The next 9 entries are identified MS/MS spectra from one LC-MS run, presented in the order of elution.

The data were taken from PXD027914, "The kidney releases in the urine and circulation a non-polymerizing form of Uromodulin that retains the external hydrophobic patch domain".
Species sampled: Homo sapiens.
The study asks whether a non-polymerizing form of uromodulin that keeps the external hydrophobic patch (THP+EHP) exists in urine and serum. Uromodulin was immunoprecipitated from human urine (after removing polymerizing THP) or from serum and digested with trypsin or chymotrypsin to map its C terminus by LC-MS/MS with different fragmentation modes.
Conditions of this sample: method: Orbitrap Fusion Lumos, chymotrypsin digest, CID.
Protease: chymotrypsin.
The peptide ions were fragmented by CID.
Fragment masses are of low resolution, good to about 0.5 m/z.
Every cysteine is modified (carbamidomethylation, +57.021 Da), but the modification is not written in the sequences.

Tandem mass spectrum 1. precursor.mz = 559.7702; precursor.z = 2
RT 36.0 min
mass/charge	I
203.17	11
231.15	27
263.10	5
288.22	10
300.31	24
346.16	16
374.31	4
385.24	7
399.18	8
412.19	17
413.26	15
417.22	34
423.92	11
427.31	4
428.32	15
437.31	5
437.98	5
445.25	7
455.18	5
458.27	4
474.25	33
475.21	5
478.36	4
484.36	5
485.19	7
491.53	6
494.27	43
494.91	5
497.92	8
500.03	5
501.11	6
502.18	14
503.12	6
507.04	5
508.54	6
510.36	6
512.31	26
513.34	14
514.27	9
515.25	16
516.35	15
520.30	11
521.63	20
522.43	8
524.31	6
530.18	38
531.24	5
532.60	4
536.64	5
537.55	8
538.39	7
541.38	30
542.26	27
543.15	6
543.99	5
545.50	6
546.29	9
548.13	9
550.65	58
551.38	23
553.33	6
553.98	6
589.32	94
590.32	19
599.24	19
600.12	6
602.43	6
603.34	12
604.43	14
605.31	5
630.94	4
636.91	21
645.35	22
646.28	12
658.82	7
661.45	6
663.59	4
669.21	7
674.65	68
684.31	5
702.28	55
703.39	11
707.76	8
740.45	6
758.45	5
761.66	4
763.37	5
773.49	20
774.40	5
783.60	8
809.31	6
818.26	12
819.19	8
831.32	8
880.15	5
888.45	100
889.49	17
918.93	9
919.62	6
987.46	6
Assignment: TEDAIDGERL - 85% / TEDAVDAERL - 15%
Calculated monoisotopic mass: 1117.5251 Da; Precursor error: +0.6 ppm; Source protein: Complement C3 (C3, Q2UVX4); Residues: 990-999; Cleavage: one end was not made by the enzyme
Annotation, taking the likeliest candidate: 288.22 [y2], 474.25 [y4], 589.32 [y5], 773.49 [y7], 888.45 [y8], 231.15 [b2], 346.16 [b3], 530.18 [b5], 645.35 [b6], 831.32 [b8], 987.46 [b9], 494.27 [b9^2], 512.31 [b5-H2O], 203.17 [a2], 417.22 [y3 or b4], 702.28 [b7 or y6], 550.65 [p-H2O^2], 475.21 [y4 isotope], 531.24 [b5 isotope], 590.32 [y5 isotope], 646.28 [b6 isotope], 774.40 [y7 isotope], 889.49 [y8 isotope]

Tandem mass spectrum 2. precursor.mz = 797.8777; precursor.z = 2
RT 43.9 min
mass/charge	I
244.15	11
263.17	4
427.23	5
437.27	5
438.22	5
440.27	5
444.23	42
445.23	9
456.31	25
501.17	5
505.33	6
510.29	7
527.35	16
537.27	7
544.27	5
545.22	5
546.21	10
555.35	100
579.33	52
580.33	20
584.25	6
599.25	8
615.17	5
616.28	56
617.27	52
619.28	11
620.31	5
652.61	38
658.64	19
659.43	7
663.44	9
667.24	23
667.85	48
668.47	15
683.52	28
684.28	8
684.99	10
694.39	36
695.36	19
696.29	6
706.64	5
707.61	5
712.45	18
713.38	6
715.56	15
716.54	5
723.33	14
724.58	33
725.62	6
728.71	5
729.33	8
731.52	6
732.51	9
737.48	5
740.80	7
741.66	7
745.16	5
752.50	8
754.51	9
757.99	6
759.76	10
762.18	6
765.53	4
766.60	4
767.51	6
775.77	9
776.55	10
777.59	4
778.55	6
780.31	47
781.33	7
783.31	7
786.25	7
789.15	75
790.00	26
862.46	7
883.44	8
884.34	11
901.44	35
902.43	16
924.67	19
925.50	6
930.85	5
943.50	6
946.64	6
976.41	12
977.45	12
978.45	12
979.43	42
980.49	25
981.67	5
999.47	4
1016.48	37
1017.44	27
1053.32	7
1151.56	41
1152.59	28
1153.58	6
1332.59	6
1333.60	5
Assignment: RATDGDLGDN[Deamidated]GTVRF - 99%
Calculated monoisotopic mass: 1593.7383 Da; Precursor error: +1.6 ppm; Source protein: Protocadherin Fat 4 (FAT4, Q6V0I7); Residues: 606-620
Annotation: 579.33 [y5], 694.39 [y6], 979.43 [y9], 1151.56 [y11], 444.23 [b4], 501.17 [b5], 616.28 [b6], 729.33 [b7], 786.25 [b8], 901.44 [b9], 1016.48 [b10], 715.56 [b14^2], 505.33 [y4-NH3], 427.23 [b4-NH3], 599.25 [b6-NH3], 883.44 [b9-H2O], 884.34 [b9-NH3], 999.47 [b10-NH3], 789.15 [p-H2O^2], 445.23 [b4 isotope], 580.33 [y5 isotope], 695.36 [y6 isotope], 902.43 [b9 isotope], 980.49 [y9 isotope], 1017.44 [b10 isotope], 1152.59 [y11 isotope]

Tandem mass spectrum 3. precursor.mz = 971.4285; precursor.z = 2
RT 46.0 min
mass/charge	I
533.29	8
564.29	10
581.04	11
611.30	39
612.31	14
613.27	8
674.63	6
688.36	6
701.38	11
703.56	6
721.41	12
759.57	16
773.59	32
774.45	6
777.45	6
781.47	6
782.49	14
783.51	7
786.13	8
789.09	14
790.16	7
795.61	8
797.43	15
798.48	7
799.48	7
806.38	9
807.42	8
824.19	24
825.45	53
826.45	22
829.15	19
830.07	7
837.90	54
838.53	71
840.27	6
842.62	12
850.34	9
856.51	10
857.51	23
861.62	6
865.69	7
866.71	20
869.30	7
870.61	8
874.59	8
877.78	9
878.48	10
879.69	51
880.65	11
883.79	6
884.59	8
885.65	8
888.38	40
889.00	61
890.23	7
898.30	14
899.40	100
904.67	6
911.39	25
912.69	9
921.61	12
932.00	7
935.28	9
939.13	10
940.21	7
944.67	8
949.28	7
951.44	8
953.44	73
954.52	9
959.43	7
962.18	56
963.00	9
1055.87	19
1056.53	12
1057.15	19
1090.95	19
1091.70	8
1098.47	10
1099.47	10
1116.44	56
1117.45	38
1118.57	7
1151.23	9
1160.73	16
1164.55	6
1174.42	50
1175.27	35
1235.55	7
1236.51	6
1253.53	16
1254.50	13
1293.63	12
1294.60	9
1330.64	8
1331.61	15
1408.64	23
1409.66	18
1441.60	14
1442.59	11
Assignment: VSAIEGMHPNQEDHETF via the M+1 peak - 99%
Calculated monoisotopic mass: 1939.8370 Da; Source protein: Lysosome membrane protein 2 (SCARB2, Q14108); Residues: 350-366
Annotation: 533.29 [y4], 777.45 [y6], 1116.44 [y9], 1253.53 [y10], 1441.60 [y12], 721.41 [y12^2], 842.62 [y14^2], 921.61 [y16^2], 688.36 [b7], 825.45 [b8], 1164.55 [b11], 1293.63 [b12], 1408.64 [b13], 773.59 [b14^2], 837.90 [b15^2], 1098.47 [y9-H2O], 1235.55 [y10-H2O], 888.38 [b16^2 or y7-NH3], 962.18 [p-H2O^2], 826.45 [b8 isotope], 1117.45 [y9 isotope], 1254.50 [y10 isotope], 1294.60 [b12 isotope], 1409.66 [b13 isotope], 1442.59 [y12 isotope]

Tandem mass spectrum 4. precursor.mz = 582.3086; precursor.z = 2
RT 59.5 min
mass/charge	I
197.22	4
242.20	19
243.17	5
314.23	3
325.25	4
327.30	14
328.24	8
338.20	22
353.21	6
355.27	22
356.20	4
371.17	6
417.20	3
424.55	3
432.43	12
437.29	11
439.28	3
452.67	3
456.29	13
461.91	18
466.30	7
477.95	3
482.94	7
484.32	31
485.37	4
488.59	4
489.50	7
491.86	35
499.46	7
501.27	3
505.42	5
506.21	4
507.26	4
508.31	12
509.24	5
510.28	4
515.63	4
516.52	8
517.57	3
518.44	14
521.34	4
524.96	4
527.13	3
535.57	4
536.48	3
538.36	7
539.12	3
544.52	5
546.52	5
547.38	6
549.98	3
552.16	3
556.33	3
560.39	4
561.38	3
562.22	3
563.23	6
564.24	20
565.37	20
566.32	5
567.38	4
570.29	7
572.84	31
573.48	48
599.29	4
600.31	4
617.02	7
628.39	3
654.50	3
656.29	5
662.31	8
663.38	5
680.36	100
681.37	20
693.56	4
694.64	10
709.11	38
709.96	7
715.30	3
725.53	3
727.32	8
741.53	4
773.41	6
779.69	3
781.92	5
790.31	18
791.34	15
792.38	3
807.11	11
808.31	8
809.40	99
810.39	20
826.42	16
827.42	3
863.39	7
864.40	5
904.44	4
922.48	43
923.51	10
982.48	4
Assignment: AGILEN[Deamidated]GAVRY - 99%
Calculated monoisotopic mass: 1162.5982 Da; Precursor error: +3.8 ppm; Source protein: Beta-2-glycoprotein 1 (APOH, P02749); Residues: 87-97
Annotation: 338.20 [y2], 437.29 [y3], 508.31 [y4], 565.37 [y5], 680.36 [y6], 809.40 [y7], 922.48 [y8], 461.91 [y8^2], 518.44 [y9^2], 242.20 [b3], 355.27 [b4], 484.32 [b5], 599.29 [b6], 656.29 [b7], 727.32 [b8], 826.42 [b9], 982.48 [b10], 491.86 [b10^2], 662.31 [y6-H2O], 904.44 [y8-H2O], 466.30 [b5-H2O], 327.30 [a4], 456.29 [a5], 573.48 [p-H2O^2], 356.20 [b4 isotope], 485.37 [b5 isotope], 509.24 [y4 isotope], 566.32 [y5 isotope], 681.37 [y6 isotope], 810.39 [y7 isotope], 827.42 [b9 isotope], 923.51 [y8 isotope]

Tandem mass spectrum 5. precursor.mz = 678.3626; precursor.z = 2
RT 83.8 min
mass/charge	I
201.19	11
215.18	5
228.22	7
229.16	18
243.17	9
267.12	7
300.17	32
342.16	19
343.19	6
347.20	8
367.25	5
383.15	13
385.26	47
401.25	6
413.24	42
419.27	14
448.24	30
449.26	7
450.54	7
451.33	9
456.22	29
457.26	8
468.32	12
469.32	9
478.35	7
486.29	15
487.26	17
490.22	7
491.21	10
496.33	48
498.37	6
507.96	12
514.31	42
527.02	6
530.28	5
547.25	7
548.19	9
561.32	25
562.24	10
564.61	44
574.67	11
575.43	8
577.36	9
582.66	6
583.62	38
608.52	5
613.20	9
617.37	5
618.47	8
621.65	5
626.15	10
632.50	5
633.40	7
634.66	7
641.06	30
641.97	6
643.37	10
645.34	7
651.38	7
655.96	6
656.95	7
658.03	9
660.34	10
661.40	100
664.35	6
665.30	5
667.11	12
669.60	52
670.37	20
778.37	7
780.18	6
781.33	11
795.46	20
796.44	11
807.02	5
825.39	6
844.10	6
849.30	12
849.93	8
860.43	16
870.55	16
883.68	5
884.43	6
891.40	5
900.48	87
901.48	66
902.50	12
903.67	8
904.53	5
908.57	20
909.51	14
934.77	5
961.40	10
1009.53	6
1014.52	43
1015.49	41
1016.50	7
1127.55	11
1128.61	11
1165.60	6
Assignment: DIINPEIITRDG - 99%
Calculated monoisotopic mass: 1354.7092 Da; Precursor error: +1.0 ppm; Source protein: Cholesteryl ester transfer protein (CETP, P11597); Residues: 459-470; Cleavage: one end was not made by the enzyme
Annotation: 347.20 [y3], 448.24 [y4], 561.32 [y5], 900.48 [y8], 1014.52 [y9], 507.96 [y9^2], 1127.55 [y10], 564.61 [y10^2], 229.16 [b2], 342.16 [b3], 456.22 [b4], 795.46 [b7], 908.57 [b8], 1009.53 [b9], 1165.60 [b10], 583.62 [b10^2], 641.06 [b11^2], 664.35 [b6-H2O], 778.37 [b7-NH3], 201.19 [a2], 669.60 [p-H2O^2], 449.26 [y4 isotope], 457.26 [b4 isotope], 562.24 [y5 isotope], 796.44 [b7 isotope], 909.51 [b8 isotope]

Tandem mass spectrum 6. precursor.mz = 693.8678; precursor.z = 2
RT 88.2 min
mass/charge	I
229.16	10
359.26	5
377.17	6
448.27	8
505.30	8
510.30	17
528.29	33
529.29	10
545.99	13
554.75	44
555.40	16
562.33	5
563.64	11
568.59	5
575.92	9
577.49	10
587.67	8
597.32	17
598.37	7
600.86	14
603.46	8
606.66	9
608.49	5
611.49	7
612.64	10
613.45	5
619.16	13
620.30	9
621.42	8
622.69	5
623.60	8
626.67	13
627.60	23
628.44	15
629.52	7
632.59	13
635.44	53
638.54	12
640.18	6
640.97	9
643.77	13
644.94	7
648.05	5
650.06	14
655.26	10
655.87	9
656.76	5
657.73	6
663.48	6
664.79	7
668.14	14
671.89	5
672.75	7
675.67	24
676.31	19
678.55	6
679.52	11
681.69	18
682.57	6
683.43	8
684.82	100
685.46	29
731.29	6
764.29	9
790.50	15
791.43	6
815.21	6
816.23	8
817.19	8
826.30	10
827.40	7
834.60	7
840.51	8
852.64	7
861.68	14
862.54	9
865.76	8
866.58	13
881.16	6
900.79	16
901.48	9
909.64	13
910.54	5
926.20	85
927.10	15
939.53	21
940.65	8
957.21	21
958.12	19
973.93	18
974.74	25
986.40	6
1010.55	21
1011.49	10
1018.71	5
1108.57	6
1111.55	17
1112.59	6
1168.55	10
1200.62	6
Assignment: IFPPAADQVATGTV - 99%
Calculated monoisotopic mass: 1385.7191 Da; Precursor error: +1.4 ppm; Cleavage: one end was not made by the enzyme
Annotation: 377.17 [y4], 448.27 [y5], 790.50 [y8], 597.32 [b6], 840.51 [b8], 939.53 [b9], 1010.55 [b10], 1111.55 [b11], 1168.55 [b12], 359.26 [y4-H2O], 1108.57 [y12-H2O], 684.82 [p-H2O^2], 598.37 [b6 isotope], 791.43 [y8 isotope], 940.65 [b9 isotope], 1112.59 [b11 isotope]

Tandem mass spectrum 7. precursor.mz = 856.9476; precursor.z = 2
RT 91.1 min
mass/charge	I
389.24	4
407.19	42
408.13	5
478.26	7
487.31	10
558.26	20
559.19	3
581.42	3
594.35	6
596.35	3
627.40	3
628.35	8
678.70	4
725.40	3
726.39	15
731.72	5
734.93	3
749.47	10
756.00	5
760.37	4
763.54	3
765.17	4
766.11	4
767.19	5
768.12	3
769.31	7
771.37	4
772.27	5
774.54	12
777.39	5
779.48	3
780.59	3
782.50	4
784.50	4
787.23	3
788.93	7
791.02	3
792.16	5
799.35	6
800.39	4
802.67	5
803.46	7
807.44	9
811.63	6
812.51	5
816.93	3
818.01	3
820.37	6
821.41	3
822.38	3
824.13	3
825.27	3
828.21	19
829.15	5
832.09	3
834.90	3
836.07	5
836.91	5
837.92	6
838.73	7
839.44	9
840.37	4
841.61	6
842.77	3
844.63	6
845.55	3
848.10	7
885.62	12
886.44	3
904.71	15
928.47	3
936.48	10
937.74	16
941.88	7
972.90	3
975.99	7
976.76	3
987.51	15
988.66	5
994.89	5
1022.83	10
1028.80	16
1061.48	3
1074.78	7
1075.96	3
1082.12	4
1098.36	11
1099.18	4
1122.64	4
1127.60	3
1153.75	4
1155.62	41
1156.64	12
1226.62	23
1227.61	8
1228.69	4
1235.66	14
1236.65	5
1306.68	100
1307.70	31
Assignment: SKEAAAPAPIGELAPGSF - 90%
Calculated monoisotopic mass: 1711.8781 Da; Precursor error: +1.5 ppm; Source protein: Putative protein-lysine deacylase ABHD14B (ABHD14B, Q96IU4); Residues: 75-92; Cleavage: one end was not made by the enzyme
Annotation: 407.19 [y4], 478.26 [y5], 777.39 [y8], 987.51 [y10], 1155.62 [y12], 1226.62 [y13], 487.31 [b5], 558.26 [b6], 726.39 [b8], 936.48 [b10], 1122.64 [b12], 1235.66 [b13], 1306.68 [b14], 774.54 [b17^2], 627.40 [a7], 408.13 [y4 isotope], 559.19 [b6 isotope], 988.66 [y10 isotope], 1156.64 [y12 isotope], 1227.61 [y13 isotope], 1236.65 [b13 isotope], 1307.70 [b14 isotope]

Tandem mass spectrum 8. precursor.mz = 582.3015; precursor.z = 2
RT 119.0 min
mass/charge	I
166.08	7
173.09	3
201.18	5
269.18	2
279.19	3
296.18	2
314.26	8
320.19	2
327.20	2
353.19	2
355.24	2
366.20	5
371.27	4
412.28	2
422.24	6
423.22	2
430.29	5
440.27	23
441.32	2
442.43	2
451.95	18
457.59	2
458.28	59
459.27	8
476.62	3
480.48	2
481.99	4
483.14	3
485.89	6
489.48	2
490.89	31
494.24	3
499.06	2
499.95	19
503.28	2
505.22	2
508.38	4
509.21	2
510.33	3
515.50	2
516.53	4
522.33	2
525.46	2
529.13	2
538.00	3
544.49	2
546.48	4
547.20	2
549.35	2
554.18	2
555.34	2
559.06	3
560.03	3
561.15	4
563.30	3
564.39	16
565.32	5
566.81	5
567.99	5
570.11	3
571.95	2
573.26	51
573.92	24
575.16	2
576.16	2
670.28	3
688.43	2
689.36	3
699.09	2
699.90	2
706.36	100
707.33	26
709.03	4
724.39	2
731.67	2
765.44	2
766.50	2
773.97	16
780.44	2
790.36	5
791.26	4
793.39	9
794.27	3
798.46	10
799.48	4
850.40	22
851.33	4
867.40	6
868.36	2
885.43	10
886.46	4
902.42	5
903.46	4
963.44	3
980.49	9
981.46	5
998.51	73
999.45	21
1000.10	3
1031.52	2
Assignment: SLLGSPN[Deamidated]QSLF - 98%
Calculated monoisotopic mass: 1162.5870 Da; Precursor error: +1.2 ppm; Source protein: Protocadherin gamma-C3 (PCDHGC3, Q9UN70); Residues: 609-619
Annotation: 166.08 [y1], 279.19 [y2], 366.20 [y3], 494.24 [y4], 706.36 [y6], 793.39 [y7], 850.40 [y8], 963.44 [y9], 201.18 [b2], 314.26 [b3], 371.27 [b4], 458.28 [b5], 670.28 [b7], 798.46 [b8], 885.43 [b9], 998.51 [b10], 689.36 [y6-NH3], 440.27 [b5-H2O], 867.40 [b9-H2O], 980.49 [b10-H2O], 173.09 [a2], 430.29 [a5], 573.26 [p-H2O^2], 441.32 [b5-H2O isotope], 459.27 [b5 isotope], 707.33 [y6 isotope], 794.27 [y7 isotope], 799.48 [b8 isotope], 851.33 [y8 isotope], 886.46 [b9 isotope], 999.45 [b10 isotope]

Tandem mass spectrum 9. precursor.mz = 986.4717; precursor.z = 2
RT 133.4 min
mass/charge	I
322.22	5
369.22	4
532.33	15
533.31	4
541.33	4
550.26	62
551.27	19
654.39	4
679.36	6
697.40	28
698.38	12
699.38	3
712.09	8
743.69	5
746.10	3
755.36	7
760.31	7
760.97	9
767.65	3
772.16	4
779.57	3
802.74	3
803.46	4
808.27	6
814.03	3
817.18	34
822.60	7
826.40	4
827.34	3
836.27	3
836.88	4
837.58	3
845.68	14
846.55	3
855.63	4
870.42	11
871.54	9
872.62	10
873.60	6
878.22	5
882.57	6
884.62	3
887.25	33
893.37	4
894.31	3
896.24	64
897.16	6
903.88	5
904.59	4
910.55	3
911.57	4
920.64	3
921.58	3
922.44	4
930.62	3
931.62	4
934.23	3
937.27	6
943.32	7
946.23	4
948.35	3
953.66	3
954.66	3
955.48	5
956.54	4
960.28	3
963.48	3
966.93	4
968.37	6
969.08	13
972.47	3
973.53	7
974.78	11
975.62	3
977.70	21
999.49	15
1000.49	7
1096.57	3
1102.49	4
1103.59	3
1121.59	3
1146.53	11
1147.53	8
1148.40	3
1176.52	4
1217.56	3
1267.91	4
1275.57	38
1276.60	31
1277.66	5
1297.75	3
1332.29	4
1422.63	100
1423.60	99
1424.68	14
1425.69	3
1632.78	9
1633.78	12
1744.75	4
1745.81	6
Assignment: ARPTN[Deamidated]LTDEFEFPIGTY - 95%
Calculated monoisotopic mass: 1970.9262 Da; Precursor error: +1.4 ppm; Source protein: Complement receptor type 1 (CR1, P17927); Residues: 52-68
Annotation: 550.26 [y5], 697.40 [y6], 826.40 [y7], 973.53 [y8], 1102.49 [y9], 1217.56 [y10], 1744.75 [y15], 541.33 [b5], 654.39 [b6], 755.36 [b7], 870.42 [b8], 999.49 [b9], 1146.53 [b10], 1275.57 [b11], 1422.63 [b12], 712.09 [b12^2], 1632.78 [b14], 817.18 [b14^2], 845.68 [b15^2], 896.24 [b16^2], 322.22 [y3-H2O], 532.33 [y5-H2O], 679.36 [y6-H2O], 955.48 [y8-H2O], 977.70 [p-H2O^2], 533.31 [y5-H2O isotope], 551.27 [y5 isotope], 698.38 [y6 isotope], 1000.49 [b9 isotope], 1103.59 [y9 isotope], 1147.53 [b10 isotope], 1276.60 [b11 isotope], 1423.60 [b12 isotope]